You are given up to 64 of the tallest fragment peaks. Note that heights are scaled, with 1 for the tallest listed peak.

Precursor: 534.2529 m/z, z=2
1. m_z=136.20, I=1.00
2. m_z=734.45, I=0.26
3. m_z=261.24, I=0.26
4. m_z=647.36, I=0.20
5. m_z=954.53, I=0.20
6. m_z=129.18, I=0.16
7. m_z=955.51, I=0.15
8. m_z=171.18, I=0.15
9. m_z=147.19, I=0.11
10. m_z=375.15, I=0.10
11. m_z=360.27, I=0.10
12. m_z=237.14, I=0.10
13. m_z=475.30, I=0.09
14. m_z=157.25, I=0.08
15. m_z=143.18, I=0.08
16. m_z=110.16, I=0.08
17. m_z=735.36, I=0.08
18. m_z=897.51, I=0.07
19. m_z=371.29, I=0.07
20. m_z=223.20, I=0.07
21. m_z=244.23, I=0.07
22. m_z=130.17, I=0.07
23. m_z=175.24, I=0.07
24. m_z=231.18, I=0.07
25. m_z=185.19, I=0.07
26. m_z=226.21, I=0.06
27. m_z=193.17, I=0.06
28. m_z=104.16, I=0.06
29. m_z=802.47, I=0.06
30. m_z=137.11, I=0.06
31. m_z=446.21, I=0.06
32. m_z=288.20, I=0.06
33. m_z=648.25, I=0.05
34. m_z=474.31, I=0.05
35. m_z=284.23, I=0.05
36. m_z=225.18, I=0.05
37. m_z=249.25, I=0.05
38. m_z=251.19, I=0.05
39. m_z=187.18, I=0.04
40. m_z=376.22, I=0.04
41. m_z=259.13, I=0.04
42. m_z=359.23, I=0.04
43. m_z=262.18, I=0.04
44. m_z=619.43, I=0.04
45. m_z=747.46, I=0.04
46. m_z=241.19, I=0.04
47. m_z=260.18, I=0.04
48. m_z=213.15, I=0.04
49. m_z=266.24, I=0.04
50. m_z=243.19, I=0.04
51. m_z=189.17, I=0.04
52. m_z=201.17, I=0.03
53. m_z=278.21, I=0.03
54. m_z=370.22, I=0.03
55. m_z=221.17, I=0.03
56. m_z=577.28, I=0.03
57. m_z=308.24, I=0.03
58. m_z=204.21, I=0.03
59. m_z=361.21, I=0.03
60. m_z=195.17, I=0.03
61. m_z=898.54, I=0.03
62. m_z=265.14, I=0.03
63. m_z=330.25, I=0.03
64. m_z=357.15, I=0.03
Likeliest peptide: IGYSGDDVNK
Conf.: near certain, 99%
Modified residues: none
Theoretical neutral mass: 1066.4931 Da
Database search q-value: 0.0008
Organism: Apis mellifera
Precursor neutral mass: 1066.491 Da
Fragment matches: y1-H2O (129.18); imm(Y) (136.20); a2 (143.18); y1 (147.19); b2 (171.18); y2-H2O (243.19); y2-NH3 (244.23); y2 (261.24); y3 (360.27); y3 M+1 (361.21); y4 (475.30); y6 (647.36); y6 M+1 (648.25); y7 (734.45); y7 M+1 (735.36); y8 (897.51); y8 M+1 (898.54); y9 (954.53); y9 M+1 (955.51)

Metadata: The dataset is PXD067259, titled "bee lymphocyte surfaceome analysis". The sample comes from Apis mellifera. Sample conditions: material: hemocytes; extract: cell-surface tryptic shaving peptides. The protease here was trypsin. Fragmentation was carried out by HCD, with Orbitrap Exploris 240 as the instrument. Low-resolution MS/MS; allow 0.5 m/z on fragment masses.